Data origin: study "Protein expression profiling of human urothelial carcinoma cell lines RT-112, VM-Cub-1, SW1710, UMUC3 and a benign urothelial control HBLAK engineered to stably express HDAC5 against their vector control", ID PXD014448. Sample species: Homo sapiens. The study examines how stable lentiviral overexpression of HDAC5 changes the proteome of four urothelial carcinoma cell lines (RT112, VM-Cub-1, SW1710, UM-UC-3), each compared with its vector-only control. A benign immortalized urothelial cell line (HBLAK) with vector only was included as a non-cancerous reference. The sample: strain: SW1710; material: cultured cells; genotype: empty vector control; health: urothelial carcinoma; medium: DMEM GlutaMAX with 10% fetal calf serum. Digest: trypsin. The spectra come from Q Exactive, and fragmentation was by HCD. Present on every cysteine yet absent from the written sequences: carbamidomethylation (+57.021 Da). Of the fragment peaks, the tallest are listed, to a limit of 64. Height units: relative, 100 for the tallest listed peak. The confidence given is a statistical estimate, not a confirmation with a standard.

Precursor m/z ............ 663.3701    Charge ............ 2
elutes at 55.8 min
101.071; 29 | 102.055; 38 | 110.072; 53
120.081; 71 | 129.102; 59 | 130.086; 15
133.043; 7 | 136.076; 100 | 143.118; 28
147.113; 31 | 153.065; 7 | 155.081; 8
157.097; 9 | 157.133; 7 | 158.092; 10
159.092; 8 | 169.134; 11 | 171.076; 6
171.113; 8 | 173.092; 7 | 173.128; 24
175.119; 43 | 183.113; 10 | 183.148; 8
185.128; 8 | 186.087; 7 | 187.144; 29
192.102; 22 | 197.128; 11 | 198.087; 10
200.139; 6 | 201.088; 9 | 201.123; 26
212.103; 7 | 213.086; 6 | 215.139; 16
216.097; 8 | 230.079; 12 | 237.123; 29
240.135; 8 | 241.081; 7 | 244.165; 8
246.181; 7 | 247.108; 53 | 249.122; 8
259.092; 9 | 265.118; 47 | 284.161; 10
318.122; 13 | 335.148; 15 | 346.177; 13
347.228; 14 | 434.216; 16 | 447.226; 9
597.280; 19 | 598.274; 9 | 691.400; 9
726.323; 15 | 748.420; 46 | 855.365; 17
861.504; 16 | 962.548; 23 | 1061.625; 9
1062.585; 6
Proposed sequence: YTVTLGGTSVTVK
Est. probability: 0.99
Modifications: none | Mass error: +1.4 ppm | Intensity explained: 41% | Cleavages seen: 8 of 12 | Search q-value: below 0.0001 | Taxon: Homo sapiens
What each peak is: 147.113 y1, 246.181 y2, 347.228 y3, 691.400 y7, 748.420 y8, 861.504 y9, 962.548 y10, 1061.625 y11, 265.118 b2, 129.102 y1-H2O, 130.086 y1-NH3, 247.108 b2-H2O, 346.177 b3-H2O, 447.226 b4-H2O, 237.123 a2, 198.087 internal-GGT-H2O, 216.097 internal-GGT, 136.076 Y immonium